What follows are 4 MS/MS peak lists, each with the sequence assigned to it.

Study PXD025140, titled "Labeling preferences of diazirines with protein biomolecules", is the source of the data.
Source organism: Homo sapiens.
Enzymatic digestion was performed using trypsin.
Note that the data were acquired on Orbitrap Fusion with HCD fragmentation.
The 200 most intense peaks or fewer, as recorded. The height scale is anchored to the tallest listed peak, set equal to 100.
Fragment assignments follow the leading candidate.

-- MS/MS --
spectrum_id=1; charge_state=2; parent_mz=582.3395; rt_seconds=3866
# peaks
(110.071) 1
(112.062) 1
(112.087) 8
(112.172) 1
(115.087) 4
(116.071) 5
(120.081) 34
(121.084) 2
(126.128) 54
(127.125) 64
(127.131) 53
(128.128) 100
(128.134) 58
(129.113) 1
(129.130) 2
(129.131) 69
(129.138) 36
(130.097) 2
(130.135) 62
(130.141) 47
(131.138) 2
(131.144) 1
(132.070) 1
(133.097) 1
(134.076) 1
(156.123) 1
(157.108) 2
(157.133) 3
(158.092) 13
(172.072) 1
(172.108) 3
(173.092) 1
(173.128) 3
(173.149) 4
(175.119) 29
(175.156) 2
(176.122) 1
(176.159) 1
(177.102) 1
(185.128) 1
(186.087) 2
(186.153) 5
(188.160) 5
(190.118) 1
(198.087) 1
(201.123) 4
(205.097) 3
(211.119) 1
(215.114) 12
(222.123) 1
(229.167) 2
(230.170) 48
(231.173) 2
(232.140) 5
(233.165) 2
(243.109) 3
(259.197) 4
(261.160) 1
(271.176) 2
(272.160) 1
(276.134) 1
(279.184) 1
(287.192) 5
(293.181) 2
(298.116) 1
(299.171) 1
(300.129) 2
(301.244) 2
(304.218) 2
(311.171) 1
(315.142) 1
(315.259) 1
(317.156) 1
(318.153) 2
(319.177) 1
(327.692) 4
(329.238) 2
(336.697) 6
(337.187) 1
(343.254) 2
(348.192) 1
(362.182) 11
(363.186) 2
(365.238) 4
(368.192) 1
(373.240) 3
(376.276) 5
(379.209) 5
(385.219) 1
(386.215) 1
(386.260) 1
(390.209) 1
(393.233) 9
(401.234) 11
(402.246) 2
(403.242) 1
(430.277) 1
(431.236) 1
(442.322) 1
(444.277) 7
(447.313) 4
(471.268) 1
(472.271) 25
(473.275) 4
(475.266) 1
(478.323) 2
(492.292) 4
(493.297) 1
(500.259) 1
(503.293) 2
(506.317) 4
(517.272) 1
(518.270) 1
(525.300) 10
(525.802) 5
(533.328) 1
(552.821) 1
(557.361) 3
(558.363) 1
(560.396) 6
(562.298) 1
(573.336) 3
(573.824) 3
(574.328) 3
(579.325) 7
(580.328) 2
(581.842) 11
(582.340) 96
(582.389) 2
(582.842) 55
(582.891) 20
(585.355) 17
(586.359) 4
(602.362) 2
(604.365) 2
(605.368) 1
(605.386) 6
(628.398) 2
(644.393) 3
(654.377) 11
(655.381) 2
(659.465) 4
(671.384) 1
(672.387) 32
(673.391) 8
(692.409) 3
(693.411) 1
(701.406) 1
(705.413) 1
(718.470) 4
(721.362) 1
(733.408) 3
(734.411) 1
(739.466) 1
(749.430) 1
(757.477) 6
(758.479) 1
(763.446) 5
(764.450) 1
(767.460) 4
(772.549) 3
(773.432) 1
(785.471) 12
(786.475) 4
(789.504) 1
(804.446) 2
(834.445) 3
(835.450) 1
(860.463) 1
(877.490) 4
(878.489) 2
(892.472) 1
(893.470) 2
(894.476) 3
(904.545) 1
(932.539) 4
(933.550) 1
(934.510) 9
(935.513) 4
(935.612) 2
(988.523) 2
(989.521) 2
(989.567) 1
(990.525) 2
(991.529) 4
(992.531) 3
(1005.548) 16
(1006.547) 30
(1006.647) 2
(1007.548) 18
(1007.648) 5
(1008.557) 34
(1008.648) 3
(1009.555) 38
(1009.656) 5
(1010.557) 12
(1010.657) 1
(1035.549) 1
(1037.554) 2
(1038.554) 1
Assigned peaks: 175.119 y1 +R, 232.140 y2 +G, 379.209 y3 +F, 492.292 y4 +L, 579.325 y5 +S, 692.409 y6 +I, 763.446 y7 +A, 877.490 y8 +N, 287.192 b1 +(tmt)-G, 401.234 b2 +N, 472.271 b3 +A, 585.355 b4 +I, 672.387 b5 +S, 785.471 b6 +L, 932.539 b7 +F, 989.567 b8 +G, 157.108 y1-H2O, 158.092 y1-NH3, 215.114 y2-NH3, 362.182 y3-NH3, 475.266 y4-NH3, 562.298 y5-NH3, 860.463 y8-NH3, 654.377 b5-H2O, 767.460 b6-H2O, 259.197 a1, 373.240 a2, 444.277 a3, 557.361 a4, 644.393 a5, 757.477 a6, 904.545 a7, 573.336 precursor-H2O++, 573.824 precursor-NH3++, 582.340 precursor++, 157.133 internal AI-CO, 173.128 internal IS-CO, 177.102 internal FG-CO, 185.128 internal AI, 186.087 internal NA, 201.123 internal IS, 205.097 internal FG, 233.165 internal LF-CO, 261.160 internal LF, 272.160 internal AIS, 299.171 internal NAI, 348.192 internal SLF, 112.087 R-NH3 immonium, 120.081 F immonium, 129.113 R immonium, 230.170 tag ion, 126.128 reporter, 127.125 reporter, 127.131 reporter, 128.128 reporter, 128.134 reporter, 129.130 reporter, 129.131 reporter, 129.138 reporter, 130.135 reporter, 130.141 reporter, 131.138 reporter, 131.144 reporter, 121.084 F immonium iso1, 176.122 y1 iso1, 231.173 tag ion iso1, 363.186 y3-NH3 iso1, 473.275 b3 iso1, 493.297 y4 iso1, 558.363 a4 iso1, 574.328 precursor-NH3++ iso1, 580.328 y5 iso1, 582.842 precursor++ iso1, 586.359 b4 iso1, 655.381 b5-H2O iso1, 673.391 b5 iso1, 693.411 y6 iso1, 758.479 a6 iso1, 764.450 y7 iso1, 786.475 b6 iso1, 878.489 y8 iso1, 933.550 b7 iso1
Potential peptides:
1. (tmt)-GNAISLFGR [99%]

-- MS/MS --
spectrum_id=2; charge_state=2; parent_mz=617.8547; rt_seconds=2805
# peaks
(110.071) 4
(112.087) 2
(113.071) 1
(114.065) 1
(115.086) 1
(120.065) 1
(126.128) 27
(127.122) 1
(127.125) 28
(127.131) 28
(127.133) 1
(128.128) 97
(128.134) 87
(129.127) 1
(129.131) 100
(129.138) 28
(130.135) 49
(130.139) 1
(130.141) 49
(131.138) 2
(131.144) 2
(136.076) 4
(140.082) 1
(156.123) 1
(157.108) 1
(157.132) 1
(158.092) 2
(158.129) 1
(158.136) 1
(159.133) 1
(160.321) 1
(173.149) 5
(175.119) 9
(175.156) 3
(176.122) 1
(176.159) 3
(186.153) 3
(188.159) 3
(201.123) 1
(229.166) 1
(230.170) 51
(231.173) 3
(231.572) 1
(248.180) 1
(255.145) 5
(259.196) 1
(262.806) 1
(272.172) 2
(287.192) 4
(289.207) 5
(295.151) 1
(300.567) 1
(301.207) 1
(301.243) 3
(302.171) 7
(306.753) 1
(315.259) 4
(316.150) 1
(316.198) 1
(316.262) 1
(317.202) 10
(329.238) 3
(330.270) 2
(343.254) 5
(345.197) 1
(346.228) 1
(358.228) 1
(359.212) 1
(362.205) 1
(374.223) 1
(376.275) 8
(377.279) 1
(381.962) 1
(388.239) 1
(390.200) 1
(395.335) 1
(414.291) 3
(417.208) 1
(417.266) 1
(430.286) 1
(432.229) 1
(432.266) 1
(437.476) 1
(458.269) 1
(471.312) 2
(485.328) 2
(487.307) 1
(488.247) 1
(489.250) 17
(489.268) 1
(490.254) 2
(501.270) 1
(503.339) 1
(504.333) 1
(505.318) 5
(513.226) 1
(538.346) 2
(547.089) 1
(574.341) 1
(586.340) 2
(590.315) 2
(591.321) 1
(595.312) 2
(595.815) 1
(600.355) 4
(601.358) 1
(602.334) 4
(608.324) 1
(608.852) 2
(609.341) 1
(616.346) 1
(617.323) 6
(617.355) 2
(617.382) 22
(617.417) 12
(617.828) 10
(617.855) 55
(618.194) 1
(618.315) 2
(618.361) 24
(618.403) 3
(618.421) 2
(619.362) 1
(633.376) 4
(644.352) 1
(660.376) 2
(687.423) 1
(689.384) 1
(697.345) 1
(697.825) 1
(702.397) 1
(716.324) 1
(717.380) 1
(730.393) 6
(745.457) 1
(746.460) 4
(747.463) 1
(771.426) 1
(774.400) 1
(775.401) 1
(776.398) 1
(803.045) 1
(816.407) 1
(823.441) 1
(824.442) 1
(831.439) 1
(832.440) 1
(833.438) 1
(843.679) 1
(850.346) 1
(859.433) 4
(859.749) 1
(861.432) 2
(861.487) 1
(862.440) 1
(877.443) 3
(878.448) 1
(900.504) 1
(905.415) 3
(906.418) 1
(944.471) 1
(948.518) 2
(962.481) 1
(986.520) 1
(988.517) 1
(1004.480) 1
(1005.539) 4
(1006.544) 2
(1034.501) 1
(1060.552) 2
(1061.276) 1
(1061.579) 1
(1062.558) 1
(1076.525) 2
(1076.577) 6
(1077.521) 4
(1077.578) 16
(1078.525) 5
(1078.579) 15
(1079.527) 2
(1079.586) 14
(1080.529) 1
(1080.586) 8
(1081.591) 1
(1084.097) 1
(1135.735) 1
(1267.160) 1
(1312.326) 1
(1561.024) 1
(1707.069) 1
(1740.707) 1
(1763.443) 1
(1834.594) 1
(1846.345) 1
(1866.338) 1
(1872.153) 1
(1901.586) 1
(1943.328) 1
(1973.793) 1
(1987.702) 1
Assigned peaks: 376.275 y1 +K(tmt), 505.318 y2 +E, 633.376 y3 +Q, 746.460 y4 +L, 861.487 y5 +D, 948.518 y6 +S, 287.192 b1 +(tmt)-G, 374.223 b2 +S, 489.250 b3 +D, 602.334 b4 +L, 730.393 b5 +Q, 859.433 b6 +E, 487.307 y2-H2O, 259.196 a1, 346.228 a2, 574.341 a4, 702.397 a5, 831.439 a6, 608.852 precursor-H2O++, 609.341 precursor-NH3++, 617.855 precursor++, 316.150 internal SDL, 230.170 tag ion, 126.128 reporter, 127.122 reporter, 127.125 reporter, 127.131 reporter, 127.133 reporter, 128.128 reporter, 128.134 reporter, 129.127 reporter, 129.131 reporter, 129.138 reporter, 130.135 reporter, 130.139 reporter, 130.141 reporter, 131.138 reporter, 131.144 reporter, 231.173 tag ion iso1, 377.279 y1 iso1, 490.254 b3 iso1, 618.361 precursor++ iso1, 747.463 y4 iso1, 832.440 a6 iso1, 833.438 a6 iso2
Potential peptides:
1. (tmt)-GSDLQEK(tmt) [99%]

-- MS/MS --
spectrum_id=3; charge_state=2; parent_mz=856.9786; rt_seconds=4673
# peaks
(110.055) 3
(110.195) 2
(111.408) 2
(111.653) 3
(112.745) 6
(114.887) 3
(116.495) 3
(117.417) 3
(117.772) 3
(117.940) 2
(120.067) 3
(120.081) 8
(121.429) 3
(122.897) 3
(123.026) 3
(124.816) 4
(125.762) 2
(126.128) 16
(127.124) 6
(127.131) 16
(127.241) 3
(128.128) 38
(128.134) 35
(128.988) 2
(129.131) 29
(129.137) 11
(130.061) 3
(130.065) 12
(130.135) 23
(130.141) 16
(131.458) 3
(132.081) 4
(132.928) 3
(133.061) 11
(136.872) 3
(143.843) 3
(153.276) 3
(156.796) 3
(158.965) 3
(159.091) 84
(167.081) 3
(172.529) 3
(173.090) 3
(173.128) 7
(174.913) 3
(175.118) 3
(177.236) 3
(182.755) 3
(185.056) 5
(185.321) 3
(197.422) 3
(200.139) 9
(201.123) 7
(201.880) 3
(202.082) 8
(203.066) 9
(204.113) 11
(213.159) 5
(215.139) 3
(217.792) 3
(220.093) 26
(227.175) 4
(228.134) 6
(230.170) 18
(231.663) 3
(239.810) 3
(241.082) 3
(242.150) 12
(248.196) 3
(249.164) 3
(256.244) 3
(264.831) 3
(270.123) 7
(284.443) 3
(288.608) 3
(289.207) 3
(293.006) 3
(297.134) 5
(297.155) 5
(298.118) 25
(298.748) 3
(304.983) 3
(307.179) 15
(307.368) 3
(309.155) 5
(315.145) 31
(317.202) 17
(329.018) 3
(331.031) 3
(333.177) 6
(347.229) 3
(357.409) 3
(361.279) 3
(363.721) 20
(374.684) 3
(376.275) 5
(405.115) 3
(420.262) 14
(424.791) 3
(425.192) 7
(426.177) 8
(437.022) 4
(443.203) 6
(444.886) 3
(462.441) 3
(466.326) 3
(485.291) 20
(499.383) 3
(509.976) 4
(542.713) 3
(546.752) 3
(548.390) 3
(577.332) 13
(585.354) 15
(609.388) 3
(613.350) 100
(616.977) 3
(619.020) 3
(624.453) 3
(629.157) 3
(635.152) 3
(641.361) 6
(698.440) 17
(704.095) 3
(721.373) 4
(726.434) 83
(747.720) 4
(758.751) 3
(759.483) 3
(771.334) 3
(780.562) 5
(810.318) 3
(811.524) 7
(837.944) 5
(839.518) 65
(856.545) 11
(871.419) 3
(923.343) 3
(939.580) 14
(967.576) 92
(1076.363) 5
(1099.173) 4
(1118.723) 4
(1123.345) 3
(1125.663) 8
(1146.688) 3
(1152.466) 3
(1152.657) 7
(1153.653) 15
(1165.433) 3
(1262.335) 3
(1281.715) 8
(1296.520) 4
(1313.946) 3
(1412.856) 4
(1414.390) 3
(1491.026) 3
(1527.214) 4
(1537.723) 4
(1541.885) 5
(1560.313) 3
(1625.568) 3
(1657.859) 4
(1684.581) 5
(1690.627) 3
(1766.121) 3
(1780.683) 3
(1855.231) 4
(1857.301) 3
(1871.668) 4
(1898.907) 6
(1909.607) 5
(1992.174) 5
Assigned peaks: 133.061 y1 +N, 220.093 y2 +S, 333.177 y3 +L, 317.202 b1 +(tmt)-S, 485.291 b3 +PA, 613.350 b4 +Q, 726.434 b5 +I, 839.518 b6 +L, 967.576 b7 +Q, 1153.653 b8 +W, 1281.715 b9 +Q, 202.082 y2-H2O, 203.066 y2-NH3, 289.207 a1, 585.354 a4, 698.440 a5, 811.524 a6, 939.580 a7, 1125.663 a8, 173.128 internal LS-CO, 200.139 internal QV-CO, 201.123 internal LS, 213.159 internal VL, 227.175 internal IL, 228.134 internal QV, 242.150 internal QI, 297.155 internal PAQ, 315.145 internal QW, 443.203 internal QWQ, 159.091 W immonium, 230.170 tag ion, 126.128 reporter, 127.124 reporter, 127.131 reporter, 128.128 reporter, 128.134 reporter, 129.131 reporter, 129.137 reporter, 130.135 reporter, 130.141 reporter
Potential peptides:
1. (tmt)-SPAQILQWQVLSN [99%]

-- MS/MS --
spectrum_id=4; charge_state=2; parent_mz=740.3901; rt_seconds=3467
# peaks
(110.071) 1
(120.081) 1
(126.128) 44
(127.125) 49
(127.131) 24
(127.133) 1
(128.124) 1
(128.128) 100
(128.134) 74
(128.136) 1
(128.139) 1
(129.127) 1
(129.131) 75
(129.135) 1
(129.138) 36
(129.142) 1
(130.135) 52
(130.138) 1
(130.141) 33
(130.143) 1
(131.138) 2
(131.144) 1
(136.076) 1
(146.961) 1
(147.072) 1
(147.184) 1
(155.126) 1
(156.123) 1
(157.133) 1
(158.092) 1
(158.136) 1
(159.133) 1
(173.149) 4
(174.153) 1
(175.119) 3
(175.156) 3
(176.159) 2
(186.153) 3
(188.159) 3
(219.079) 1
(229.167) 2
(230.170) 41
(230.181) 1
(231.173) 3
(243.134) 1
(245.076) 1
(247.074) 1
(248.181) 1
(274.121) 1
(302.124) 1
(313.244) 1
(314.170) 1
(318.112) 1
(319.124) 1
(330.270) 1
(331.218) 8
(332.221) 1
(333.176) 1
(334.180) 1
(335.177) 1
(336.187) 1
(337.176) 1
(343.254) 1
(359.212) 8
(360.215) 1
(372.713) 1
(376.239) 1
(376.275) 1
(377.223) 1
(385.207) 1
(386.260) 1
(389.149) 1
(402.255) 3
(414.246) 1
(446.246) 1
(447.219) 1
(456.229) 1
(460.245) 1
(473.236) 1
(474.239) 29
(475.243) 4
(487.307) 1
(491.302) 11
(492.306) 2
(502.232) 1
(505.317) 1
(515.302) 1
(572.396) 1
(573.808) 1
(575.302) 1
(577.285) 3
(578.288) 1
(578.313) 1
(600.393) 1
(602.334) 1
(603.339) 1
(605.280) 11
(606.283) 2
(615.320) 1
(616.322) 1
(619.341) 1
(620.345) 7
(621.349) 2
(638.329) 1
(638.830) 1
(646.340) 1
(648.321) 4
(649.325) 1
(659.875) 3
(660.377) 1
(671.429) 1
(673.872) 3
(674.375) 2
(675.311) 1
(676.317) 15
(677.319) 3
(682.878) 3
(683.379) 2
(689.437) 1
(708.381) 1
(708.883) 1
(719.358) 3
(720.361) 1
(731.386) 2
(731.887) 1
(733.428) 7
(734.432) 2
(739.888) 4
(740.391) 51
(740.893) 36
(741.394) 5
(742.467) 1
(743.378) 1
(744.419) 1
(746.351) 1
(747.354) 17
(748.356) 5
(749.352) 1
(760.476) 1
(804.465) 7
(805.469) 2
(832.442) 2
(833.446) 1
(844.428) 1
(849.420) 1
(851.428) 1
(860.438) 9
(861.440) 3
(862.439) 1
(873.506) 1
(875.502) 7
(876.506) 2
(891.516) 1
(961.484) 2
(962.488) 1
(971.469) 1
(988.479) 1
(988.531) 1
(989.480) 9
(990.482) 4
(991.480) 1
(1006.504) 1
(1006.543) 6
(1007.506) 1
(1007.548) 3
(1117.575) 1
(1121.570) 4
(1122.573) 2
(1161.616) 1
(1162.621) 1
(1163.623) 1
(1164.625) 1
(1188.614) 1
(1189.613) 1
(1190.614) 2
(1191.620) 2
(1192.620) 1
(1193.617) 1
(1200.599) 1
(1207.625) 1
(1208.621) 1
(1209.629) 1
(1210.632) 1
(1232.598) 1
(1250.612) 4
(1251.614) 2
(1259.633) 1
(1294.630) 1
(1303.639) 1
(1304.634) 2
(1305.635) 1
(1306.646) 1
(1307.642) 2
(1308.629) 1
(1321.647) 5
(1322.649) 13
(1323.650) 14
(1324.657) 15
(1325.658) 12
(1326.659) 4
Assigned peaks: 491.302 y2 +K(tmt)D, 620.345 y3 +E, 733.428 y4 +L, 804.465 y5 +A, 875.502 y6 +A, 1006.543 y7 +M, 1121.570 y8 +D, 359.212 b1 +(tmt)-E, 474.239 b2 +D, 605.280 b3 +M, 676.317 b4 +A, 747.354 b5 +A, 860.438 b6 +L, 989.480 b7 +E, 673.872 b8++ +K(tmt), 602.334 y3-H2O, 988.531 y7-H2O, 456.229 b2-H2O, 971.469 b7-H2O, 331.218 a1, 446.246 a2, 577.285 a3, 648.321 a4, 719.358 a5, 832.442 a6, 961.484 a7, 731.386 precursor-H2O++, 740.391 precursor++, 219.079 internal DM-CO, 243.134 internal LE, 247.074 internal DM, 274.121 internal MAA, 314.170 internal ALE, 318.112 internal DMA, 385.207 internal AALE, 389.149 internal DMAA, 487.307 internal EK(tmt), 600.393 internal LEK(tmt), 671.429 internal ALEK(tmt), 230.170 tag ion, 126.128 reporter, 127.125 reporter, 127.131 reporter, 127.133 reporter, 128.124 reporter, 128.128 reporter, 128.134 reporter, 128.136 reporter, 128.139 reporter, 129.127 reporter, 129.131 reporter, 129.135 reporter, 129.138 reporter, 129.142 reporter, 130.135 reporter, 130.138 reporter, 130.141 reporter, 130.143 reporter, 131.138 reporter, 131.144 reporter, 231.173 tag ion iso1, 332.221 a1 iso1, 360.215 b1 iso1, 475.243 b2 iso1, 492.306 y2 iso1, 578.288 a3 iso1, 603.339 y3-H2O iso1, 606.283 b3 iso1, 621.349 y3 iso1, 649.325 a4 iso1, 674.375 b8++ iso1, 677.319 b4 iso1, 720.361 a5 iso1, 731.887 precursor-H2O++ iso1, 734.432 y4 iso1, 740.893 precursor++ iso1, 741.394 precursor++ iso2, 748.356 b5 iso1, 749.352 b5 iso2, 805.469 y5 iso1, 833.446 a6 iso1, 861.440 b6 iso1, 862.439 b6 iso2, 876.506 y6 iso1, 962.488 a7 iso1, 990.482 b7 iso1, 991.480 b7 iso2, 1007.548 y7 iso1, 1122.573 y8 iso1
Potential peptides:
1. (tmt)-EDMAALEK(tmt)D [99%]